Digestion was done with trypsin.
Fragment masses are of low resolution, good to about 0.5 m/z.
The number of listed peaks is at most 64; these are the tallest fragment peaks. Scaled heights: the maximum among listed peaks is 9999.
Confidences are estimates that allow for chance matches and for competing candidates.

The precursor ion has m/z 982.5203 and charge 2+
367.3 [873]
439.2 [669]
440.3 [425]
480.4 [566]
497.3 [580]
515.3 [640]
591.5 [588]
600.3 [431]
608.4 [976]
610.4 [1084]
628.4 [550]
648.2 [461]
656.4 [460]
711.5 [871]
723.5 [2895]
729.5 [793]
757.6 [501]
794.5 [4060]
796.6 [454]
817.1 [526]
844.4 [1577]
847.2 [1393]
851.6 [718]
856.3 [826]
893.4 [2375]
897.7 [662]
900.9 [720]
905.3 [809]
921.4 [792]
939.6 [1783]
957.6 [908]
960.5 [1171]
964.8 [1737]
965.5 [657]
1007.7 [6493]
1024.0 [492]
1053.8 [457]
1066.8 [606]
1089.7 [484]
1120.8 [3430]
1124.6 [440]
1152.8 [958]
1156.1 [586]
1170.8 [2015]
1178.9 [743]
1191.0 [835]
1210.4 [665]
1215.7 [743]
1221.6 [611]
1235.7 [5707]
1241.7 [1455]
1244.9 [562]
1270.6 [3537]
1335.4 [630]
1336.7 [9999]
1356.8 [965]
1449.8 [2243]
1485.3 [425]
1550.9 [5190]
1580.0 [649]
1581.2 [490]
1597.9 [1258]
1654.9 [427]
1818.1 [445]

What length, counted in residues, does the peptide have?
A total of 19 residues.

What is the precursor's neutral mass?
By the relation M = (m/z − 1.00728) × 2, M is 1963.026 Da.

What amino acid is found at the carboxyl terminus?
Lysine (K)

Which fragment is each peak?
y3 +GYK 367.3, y4 +L 480.4, y5 +Q 608.4, y6 +D 723.5, y7 +A 794.5, y8 +V 893.4, y9 +N 1007.7, y10 +I 1120.8, y11 +D 1235.7, y12 +T 1336.7, y13 +L 1449.8, y14 +T 1550.9, y17++ +SGV 897.7, b6 515.3, b7 +L 628.4, b8 +T 729.5, b9 +D 844.4, b10 +I 957.6, b12 +NV 1170.8, b13 +A 1241.7, b14 +D 1356.8, b16 +QL 1597.9, b17 +G 1654.9, b18 +Y 1818.1, y5-NH3 591.5, b6-H2O 497.3, b7-H2O 610.4, b8-H2O 711.5, b10-H2O 939.6, b12-H2O 1152.8, b16-H2O 1580.0, a7 600.3

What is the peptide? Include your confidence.
  GISGVTLTDINVADQLGYK	confident